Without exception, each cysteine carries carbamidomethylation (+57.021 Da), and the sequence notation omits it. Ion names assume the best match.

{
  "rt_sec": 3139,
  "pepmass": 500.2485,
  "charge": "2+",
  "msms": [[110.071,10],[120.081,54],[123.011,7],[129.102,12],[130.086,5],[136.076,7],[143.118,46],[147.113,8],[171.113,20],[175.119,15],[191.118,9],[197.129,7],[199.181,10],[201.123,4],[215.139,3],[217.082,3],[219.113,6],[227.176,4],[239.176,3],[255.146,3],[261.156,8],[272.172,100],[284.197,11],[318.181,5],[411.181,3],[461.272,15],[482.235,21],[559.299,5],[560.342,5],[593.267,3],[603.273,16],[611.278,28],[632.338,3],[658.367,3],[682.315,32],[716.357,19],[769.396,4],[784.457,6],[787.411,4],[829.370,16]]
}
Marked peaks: 175.119 y1 +R; 482.235 y4 +GYS; 611.278 y5 +E; 682.315 y6 +A; 171.113 b2 +GL; 318.181 b3 +F; 593.267 y5-H2O; 143.118 a2; 191.118 internal-FA-CO; 219.113 internal-FA; 120.081 imm. F; 136.076 imm. Y
Interpretation: GLFAEGYSR
Chance of being right: 0.99
Mods: none
Elemental formula: C45H66N12O14
Calculated mass: 998.4821 Da
Bond coverage: 5 of 8
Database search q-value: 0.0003
Source protein: Ribonuclease HII (rnhB, A0A857DHQ4)

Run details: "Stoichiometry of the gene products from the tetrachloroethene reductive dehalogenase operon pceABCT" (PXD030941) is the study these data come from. Derived from Dehalobacter restrictus. Digestion of the proteins employed trypsin. MS/MS on Orbitrap Exploris 480, fragmentation by HCD.